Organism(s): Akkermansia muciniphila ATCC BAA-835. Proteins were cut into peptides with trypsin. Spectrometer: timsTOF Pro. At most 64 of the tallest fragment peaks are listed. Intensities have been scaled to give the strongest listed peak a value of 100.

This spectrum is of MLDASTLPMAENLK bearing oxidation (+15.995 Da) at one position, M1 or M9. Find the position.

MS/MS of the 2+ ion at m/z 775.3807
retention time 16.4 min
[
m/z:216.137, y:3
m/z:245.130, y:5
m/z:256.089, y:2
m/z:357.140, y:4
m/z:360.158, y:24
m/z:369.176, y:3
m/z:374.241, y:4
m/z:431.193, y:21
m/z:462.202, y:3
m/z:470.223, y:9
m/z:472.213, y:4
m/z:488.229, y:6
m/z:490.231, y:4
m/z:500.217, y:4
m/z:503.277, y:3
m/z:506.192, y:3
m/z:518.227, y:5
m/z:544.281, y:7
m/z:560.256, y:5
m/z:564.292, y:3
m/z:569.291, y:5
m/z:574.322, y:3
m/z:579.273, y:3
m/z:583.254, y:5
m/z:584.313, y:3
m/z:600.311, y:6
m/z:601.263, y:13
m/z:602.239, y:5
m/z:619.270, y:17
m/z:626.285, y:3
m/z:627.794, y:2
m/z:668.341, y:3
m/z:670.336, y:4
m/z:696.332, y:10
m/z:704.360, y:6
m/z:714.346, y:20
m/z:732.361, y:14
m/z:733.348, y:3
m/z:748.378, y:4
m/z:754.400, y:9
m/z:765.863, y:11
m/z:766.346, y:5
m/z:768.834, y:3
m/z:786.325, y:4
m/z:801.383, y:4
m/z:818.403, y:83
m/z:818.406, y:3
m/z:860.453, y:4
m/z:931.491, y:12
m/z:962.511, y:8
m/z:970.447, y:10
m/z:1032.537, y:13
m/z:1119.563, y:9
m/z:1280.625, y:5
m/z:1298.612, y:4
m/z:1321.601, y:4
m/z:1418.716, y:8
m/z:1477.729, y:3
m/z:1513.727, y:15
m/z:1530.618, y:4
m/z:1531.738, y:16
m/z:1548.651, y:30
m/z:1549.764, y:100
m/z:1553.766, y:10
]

The ion evidence from b3 at 360.158, b4 at 431.193 and b6 at 619.270 matches a modified M9 and not a modification on M1. The modification sits at M9, so the peptide is MLDASTLPM[Oxidation]AENLK.

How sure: good
Matched peaks: b2 245.13; b3 360.16; y3 374.24; b4 431.19; a5 490.23; b5-18 500.22; y4 503.28; b5 518.23; y5 574.32; b6-18 601.26; b6 619.27; a7 704.36; b7-18 714.35; b7 732.36; y7-17 801.38; y7 818.41; y8 931.49; y9 1032.54; y10 1119.56; y13 1418.72; p 1549.76